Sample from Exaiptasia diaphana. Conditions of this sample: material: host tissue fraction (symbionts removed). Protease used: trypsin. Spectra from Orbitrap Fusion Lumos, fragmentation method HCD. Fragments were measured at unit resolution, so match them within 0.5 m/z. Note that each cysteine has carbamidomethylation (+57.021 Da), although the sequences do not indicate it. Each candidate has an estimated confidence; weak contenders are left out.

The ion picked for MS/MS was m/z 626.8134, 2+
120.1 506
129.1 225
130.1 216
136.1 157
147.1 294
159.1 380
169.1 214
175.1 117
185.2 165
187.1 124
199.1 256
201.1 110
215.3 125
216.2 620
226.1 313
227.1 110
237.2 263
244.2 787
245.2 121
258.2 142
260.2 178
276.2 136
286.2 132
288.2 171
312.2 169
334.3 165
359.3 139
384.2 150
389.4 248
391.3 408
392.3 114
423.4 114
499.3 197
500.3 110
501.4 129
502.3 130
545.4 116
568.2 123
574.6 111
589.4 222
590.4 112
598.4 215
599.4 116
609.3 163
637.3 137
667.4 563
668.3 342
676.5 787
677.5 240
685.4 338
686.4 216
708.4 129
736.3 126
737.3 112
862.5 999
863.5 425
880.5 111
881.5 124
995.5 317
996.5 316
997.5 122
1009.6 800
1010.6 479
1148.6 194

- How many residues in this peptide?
  A total of 10 residues.

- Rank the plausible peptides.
  NEFWSSLLEK
Reliability: almost certain, 99%
Alternatives: none close

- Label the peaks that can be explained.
  120.1 → imm F
129.1 → y1-H2O
147.1 → y1
159.1 → imm W
216.2 → a2
226.1 → b2-H2O
244.2 → b2
258.2 → y2-H2O
276.2 → y2
389.4 → y3
391.3 → b3
392.3 → b3 M+1
502.3 → y4
589.4 → y5
590.4 → y5 M+1
676.5 → y6
677.5 → y6 M+1
862.5 → y7
863.5 → y7 M+1
1009.6 → y8
1010.6 → y8 M+1

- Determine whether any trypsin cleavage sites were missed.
  Zero missed sites.

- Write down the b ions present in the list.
  b2 and b3.